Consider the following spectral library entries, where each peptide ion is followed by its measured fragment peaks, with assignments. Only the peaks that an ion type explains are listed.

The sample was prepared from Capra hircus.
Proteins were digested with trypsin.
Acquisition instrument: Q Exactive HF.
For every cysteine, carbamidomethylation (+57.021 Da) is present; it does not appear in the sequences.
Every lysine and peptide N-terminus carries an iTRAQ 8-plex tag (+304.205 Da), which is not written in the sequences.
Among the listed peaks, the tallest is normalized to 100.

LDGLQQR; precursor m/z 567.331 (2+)
101.071|18 [imm(Q)]
112.087|8 [imm(R-NH3)]
158.093|12 [y1-NH3]
171.113|7 [int. GL]
175.119|41 [y1]
242.152|4 [int. LQ]
286.149|20 [y2-NH3]
303.178|7 [y2]
414.209|6 [y3-NH3]
431.236|8 [y3]
584.310|6 [y5-NH3]
590.341|16 [b3]
601.342|100 [y5]
699.344|8 [y6-NH3]
716.368|22 [y6]
Confidence in the match: very strong

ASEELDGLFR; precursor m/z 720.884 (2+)
102.055|3 [imm(E)]
112.087|6 [imm(R-NH3)]
158.093|10 [y1-NH3]
175.119|38 [y1]
259.089|5 [int. EE]
305.161|18 [y2-NH3]
322.186|6 [y2]
348.254|6 [a1]
376.244|24 [b1]
463.274|6 [b2]
492.293|100 [y4]
590.288|4 [y5-NH3]
592.316|6 [b3]
607.316|7 [y5]
849.454|13 [y7]
949.470|10 [b6]
978.481|8 [y8]
1006.487|9 [b7]
1065.522|21 [y9]
1119.568|8 [b8]
Confidence in the match: very strong

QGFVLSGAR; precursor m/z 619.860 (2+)
112.087|15 [imm(R-NH3)]
158.093|26 [y1-NH3]
175.119|100 [y1]
229.129|12 [y2-NH3]
286.149|8 [y3-NH3]
303.179|14 [y3]
304.165|14 [int. GFV]
305.210|26 [cleaved tag]
373.183|25 [y4-NH3]
390.210|36 [y4]
405.275|10 [a1]
433.268|50 [b1]
490.289|21 [b2]
503.294|32 [y5]
602.357|22 [y6]
609.358|22 [a3]
611.353|15 [prec-NH3++]
637.357|43 [b3]
708.428|12 [a4]
736.424|35 [b4]
749.432|23 [y7]
806.453|89 [y8]
849.498|11 [b5]
Confidence in the match: very strong

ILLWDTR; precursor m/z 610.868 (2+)
112.087|3 [imm(R-NH3)]
158.092|7 [y1-NH3]
159.091|11 [imm(W)]
175.119|17 [y1]
199.181|3 [int. LL-CO]
227.176|6 [int. LL]
258.156|2 [y2-H2O]
259.140|10 [y2-NH3]
276.167|100 [y2]
300.171|2 [int. LW]
302.113|2 [int. WD]
374.167|3 [y3-NH3]
390.298|6 [a1]
391.194|4 [y3]
415.198|2 [int. LWD]
418.293|27 [b1]
503.384|2 [a2]
531.377|15 [b2]
560.248|3 [y4-NH3]
577.273|6 [y4]
644.461|7 [b3]
690.355|8 [y5]
803.441|16 [y6]
945.569|5 [b5]
Confidence in the match: very strong